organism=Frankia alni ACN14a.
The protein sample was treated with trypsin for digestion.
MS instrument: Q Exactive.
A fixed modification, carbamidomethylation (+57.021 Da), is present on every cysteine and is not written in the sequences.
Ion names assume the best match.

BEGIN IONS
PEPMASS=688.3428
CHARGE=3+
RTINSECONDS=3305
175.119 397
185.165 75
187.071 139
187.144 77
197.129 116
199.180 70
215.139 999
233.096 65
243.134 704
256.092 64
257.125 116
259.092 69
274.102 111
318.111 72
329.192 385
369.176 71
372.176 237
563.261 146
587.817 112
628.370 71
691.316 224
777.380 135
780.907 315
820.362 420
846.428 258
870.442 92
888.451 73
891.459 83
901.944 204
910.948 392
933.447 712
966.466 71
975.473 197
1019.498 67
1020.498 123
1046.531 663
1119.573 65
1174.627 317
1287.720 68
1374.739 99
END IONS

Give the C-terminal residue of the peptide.
Arginine, i.e. R.

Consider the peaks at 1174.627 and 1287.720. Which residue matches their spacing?
A gap of 113.093 fits leucine or isoleucine (L/I), residue mass 113.084.

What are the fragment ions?
y1 (175.119), internal-GE (187.071), a2 (215.139), b2 (243.134), internal-GES-H2O (256.092), internal-EE (259.092), internal-GES (274.102), internal-EMG (318.111), b3 (372.176), y4 (563.261), y9++ (587.817), y5 (691.316), y13++ (780.907), y6 (820.362), y14++ (846.428), y15-H2O++ (901.944), y15++ (910.948), y7 (933.447), y16-H2O++ (966.466), y16++ (975.473), y8 (1046.531), y9 (1174.627), y10 (1287.720), y11 (1374.739)

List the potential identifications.
LEEMGESLKIIEQCLDR
Match confidence: secure, 99%

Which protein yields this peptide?
NADH-quinone oxidoreductase subunit D (nuoD, Q0RRW5), residues 325 to 341.